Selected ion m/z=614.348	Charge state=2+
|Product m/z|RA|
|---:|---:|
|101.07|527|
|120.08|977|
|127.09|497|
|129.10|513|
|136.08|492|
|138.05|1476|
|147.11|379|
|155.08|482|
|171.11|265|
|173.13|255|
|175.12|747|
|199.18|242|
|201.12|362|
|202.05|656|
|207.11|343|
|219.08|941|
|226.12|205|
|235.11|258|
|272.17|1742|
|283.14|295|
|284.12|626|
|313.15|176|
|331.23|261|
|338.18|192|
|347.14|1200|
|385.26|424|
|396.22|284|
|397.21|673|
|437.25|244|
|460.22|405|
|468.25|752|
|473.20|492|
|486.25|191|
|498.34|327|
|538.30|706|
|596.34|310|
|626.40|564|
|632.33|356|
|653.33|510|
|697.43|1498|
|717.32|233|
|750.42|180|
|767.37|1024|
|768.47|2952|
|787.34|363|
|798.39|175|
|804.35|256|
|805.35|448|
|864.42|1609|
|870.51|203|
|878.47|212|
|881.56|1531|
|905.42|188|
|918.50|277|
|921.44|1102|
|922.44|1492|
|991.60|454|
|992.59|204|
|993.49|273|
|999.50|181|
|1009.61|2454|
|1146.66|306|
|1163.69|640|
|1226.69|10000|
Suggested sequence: AM[Oxidation]QLAAQLIPR 0.99
Modified residues: oxidation on M2 | Formula: C53H94N16O15S | Explained intensity: 36% | Bonds covered: 9 of 10 | Measured neutral mass: 1226.681 Da
Peak assignments: y(1) at 175.12 | y(2) at 272.17 | y(3) at 385.26 | y(4) at 498.34 | y(5) at 626.40 | y(6) at 697.43 | y(7) at 768.47 | y(8) at 881.56 | y(9) at 1009.61 | b(2) at 219.08 | b(3) at 347.14 | b(4) at 460.22 | y(9)-NH3 at 992.59 | b(2)-CH4SO at 155.08 | b(3)-CH4SO at 283.14 | b(4)-CH4SO at 396.22 | b(6)-CH4SO at 538.30 | imm Q at 101.07

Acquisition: Organism of origin: Nicotiana benthamiana. Sample details: material: leaf nuclear fractions and isolated Cajal bodies; extract: fluorescence-activated sorted nuclei and particles, crosslink reversed; method: label-free, Orbitrap Exploris 480, top20 HCD; pooled peak list. The digesting enzyme was trypsin. Peaks come from MaxQuant's processed lists, in which most multiply charged fragments are given as 1+.